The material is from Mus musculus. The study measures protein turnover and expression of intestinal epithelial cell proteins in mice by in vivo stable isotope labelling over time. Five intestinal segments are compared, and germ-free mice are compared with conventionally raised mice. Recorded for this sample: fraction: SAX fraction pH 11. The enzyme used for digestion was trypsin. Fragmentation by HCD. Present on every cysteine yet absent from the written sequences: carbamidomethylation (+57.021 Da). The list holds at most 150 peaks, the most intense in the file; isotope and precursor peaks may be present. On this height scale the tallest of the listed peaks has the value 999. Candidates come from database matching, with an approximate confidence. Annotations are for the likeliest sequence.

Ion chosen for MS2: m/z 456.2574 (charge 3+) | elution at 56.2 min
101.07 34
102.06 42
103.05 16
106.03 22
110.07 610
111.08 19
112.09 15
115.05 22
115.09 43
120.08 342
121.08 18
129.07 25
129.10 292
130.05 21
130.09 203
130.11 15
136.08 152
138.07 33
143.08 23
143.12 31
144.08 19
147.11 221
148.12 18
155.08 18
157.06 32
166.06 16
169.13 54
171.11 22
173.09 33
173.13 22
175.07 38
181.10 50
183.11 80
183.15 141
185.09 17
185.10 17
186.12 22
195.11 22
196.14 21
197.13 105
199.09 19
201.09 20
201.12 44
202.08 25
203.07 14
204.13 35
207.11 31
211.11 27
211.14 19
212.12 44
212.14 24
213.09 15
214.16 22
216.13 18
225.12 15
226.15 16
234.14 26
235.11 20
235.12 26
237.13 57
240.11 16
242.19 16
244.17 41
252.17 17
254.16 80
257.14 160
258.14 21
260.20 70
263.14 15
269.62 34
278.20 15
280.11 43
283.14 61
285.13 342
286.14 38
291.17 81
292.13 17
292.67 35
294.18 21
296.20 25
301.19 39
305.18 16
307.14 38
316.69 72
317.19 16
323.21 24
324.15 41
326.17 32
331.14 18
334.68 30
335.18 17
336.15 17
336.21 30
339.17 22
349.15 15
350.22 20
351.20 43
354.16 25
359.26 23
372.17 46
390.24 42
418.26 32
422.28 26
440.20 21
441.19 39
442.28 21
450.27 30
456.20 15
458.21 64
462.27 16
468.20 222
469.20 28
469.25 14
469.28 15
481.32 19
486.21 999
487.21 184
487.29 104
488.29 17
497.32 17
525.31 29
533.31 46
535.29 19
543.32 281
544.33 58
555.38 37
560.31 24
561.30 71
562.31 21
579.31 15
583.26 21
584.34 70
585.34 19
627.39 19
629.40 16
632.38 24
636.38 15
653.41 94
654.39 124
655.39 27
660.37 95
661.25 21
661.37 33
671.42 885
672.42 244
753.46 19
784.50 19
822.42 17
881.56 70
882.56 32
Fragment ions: 486.21: b4 | 671.42: y6 | 110.07: immonium H | 120.08: immonium F | 285.13: b2 | 129.10: y1-H2O | 672.42: y6 isotope | 468.20: b4-H2O | 147.11: y1 | 130.09: y1-NH3 | 487.21: b4 isotope | 257.14: a2 | 183.15: internal PI-CO | 654.39: y6-NH3 | 653.41: y6-H2O | 254.16: internal PR | 881.56: y8 | 458.21: a4 | 372.17: b3 | 533.31: y10-NH3++ | 201.12: y4-NH3++ | 286.14: b2 isotope | 882.56: y8 isotope | 418.26: y4 | 143.12: internal LG-CO | 207.11: internal FS-CO | 336.21: y6++ | 525.31: internal PRLGT | 469.20: b4-H2O isotope | 655.39: y6-NH3 isotope | 202.08: internal SN | 354.16: b3-H2O | 171.11: internal LG | 583.26: b5 | 258.14: a2 isotope | 235.11: internal FS | 111.08: immonium H isotope | 211.14: internal PI | 784.50: y7 | 148.12: y1 isotope | 121.08: immonium F isotope | 331.14: internal FSN-H2O | 292.13: b5++ | 305.18: y3 | 112.09: immonium R-NH3 | 130.11: y1-H2O isotope | 349.15: internal FSN
Candidate: HFSNPIPRLGTK
How sure: high
Chemical formula: C62H99N19O16 | Theoretical neutral mass: 1365.7517 Da | Error: -1.0 ppm | Backbone bonds with an ion: 8 of 11 | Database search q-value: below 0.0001 | Species: Mus musculus